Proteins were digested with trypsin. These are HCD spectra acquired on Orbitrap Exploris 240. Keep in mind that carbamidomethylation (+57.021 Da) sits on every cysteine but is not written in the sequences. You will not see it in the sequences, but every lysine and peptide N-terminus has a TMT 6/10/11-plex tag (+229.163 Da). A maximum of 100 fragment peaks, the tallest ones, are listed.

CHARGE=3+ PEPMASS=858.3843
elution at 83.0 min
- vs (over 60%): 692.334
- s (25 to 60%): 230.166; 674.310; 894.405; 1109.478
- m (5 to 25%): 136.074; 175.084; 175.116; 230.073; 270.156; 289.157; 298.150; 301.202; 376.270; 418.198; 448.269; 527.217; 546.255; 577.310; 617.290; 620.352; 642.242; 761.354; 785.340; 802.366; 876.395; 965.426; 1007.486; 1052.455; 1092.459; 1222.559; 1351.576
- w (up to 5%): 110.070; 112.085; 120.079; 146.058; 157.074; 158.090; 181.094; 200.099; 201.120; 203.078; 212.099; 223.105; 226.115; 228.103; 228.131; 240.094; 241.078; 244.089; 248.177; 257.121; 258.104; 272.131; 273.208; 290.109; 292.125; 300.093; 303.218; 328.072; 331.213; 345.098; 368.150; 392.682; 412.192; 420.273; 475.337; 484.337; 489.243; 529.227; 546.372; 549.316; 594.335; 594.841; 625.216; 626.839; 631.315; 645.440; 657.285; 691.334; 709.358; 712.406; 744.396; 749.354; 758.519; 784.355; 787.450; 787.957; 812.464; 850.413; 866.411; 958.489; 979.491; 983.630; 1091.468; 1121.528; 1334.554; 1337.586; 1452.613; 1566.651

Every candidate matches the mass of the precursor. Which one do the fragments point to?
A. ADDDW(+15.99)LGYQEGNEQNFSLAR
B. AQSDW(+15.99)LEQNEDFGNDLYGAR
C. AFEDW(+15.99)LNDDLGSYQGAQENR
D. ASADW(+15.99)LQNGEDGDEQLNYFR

C. Matching the b and y ions to the spectrum gives 2 for A, 3 for B, 22 for C and 2 for D.

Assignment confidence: 0.90
Identified fragments: [(112.09, "immonium R-NH3"), (120.08, "immonium F"), (136.07, "immonium Y"), (158.09, "y1-NH3"), (175.12, "y1"), (200.10, "int(AQ)"), (228.13, "int(LN)"), (230.07, "int(ND)"), (230.17, "whole tag"), (240.09, "int(QE-H2O)"), (244.09, "int(EN)"), (257.12, "int(QGA)"), (258.10, "int(QE)"), (272.13, "y2-NH3"), (273.21, "a1"), (289.16, "y2"), (292.13, "int(YQ)"), (301.20, "b1"), (345.10, "int(NDD)"), (392.68, "y7-H2O²⁺"), (418.20, "y3"), (420.27, "a2"), (448.27, "b2"), (529.23, "y4-NH3"), (546.26, "y4"), (549.32, "a3"), (577.31, "b3"), (617.29, "y5"), (657.29, "y6-NH3"), (674.31, "y6"), (692.33, "b4"), (784.36, "y7-H2O"), (785.34, "y7-NH3"), (802.37, "y7"), (866.41, "a5"), (876.40, "b5-H2O"), (894.41, "b5"), (965.43, "y8"), (979.49, "a6"), (1007.49, "b6"), (1052.46, "y9"), (1091.47, "y10-H2O"), (1092.46, "y10-NH3"), (1109.48, "y10"), (1121.53, "b7"), (1222.56, "y11"), (1334.55, "b9-NH3"), (1337.59, "y12"), (1351.58, "b9"), (1452.61, "y13"), (1566.65, "y14")]